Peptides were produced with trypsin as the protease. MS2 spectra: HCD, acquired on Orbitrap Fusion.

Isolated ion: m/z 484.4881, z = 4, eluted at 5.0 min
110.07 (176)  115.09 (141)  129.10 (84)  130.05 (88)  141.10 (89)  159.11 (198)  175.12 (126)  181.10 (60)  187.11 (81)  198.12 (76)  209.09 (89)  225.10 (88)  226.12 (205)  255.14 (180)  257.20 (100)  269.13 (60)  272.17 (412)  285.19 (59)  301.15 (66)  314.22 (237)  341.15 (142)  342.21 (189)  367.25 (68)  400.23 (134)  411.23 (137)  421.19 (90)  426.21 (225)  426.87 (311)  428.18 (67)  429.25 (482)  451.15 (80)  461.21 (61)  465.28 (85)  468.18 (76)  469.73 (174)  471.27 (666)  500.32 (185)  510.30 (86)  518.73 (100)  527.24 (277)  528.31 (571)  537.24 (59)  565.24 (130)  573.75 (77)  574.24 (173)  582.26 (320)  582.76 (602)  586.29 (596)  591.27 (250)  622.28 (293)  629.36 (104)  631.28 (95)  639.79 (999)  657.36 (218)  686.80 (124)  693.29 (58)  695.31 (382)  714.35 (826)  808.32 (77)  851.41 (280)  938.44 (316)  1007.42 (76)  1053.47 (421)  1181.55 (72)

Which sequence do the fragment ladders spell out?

The uncharged mass of the precursor at m/z 484.4881 (4+) is 1933.923 Da.

Starting from water plus a proton (19.018), the y series reads from the C-terminus:
y1 175.12: +156.10 = R
y2 272.17: +97.05 = P
y3 400.23: +128.06 = Q
y4 471.27: +71.04 = A
y5 586.29: +115.02 = D
y6 714.35: +128.06 = Q
y7 851.41: +137.06 = H
y8 938.44: +87.03 = S
y9 1053.47: +115.03 = D
MH+ minus the last y ion: 881.46 = an unresolved gap

b series, read from the N-terminus, beginning at a proton (1.007):
b(n) 342.21: +341.20 = an unresolved gap
b(n) 429.25: +87.04 = S
b(n) 528.31: +99.06 = V
b(n) 657.36: +129.05 = E

Between the cleavages of b 657.36 and y 1053.47, by the precursor mass: 225.11 = maybe P + Q; order not shown

Putting the steps together: (341.20 Da)SVE(225.11 Da)DSHQDAQPR. This is not a full sequence.

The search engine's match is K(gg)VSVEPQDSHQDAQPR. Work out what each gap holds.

K(gg)V accounts for the 341.20 gap (calc. 341.206).
PQ accounts for the 225.11 gap (calc. 225.111).
Whole peptide: calculated 1933.924 Da, measured 1933.923.

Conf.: 99%
Marked peaks: 175.12 y1, 272.17 y2, 400.23 y3, 471.27 y4, 586.29 y5, 714.35 y6, 851.41 y7, 426.21 y7 2+, 938.44 y8, 469.73 y8 2+, 1053.47 y9, 527.24 y9 2+, 591.27 y10 2+, 639.79 y11 2+, 426.87 y11 3+, 342.21 b2, 429.25 b3, 528.31 b4, 657.36 b5, 255.14 y2-NH3, 461.21 y8-NH3 2+, 518.73 y9-NH3 2+, 582.26 y10-H2O 2+, 582.76 y10-NH3 2+, 631.28 y11-NH3 2+, 695.31 y12-H2O 2+, 411.23 b3-H2O, 510.30 b4-H2O, 314.22 a2, 500.32 a4, 629.36 a5, 159.11 internal-VS-CO, 187.11 internal-VS, 198.12 internal-PQ-CO, 225.10 internal-SH, 226.12 internal-PQ, 341.15 internal-PQD, 428.18 internal-PQDS, 468.18 internal-QDSH, 565.24 internal-PQDSH, 110.07 immonium H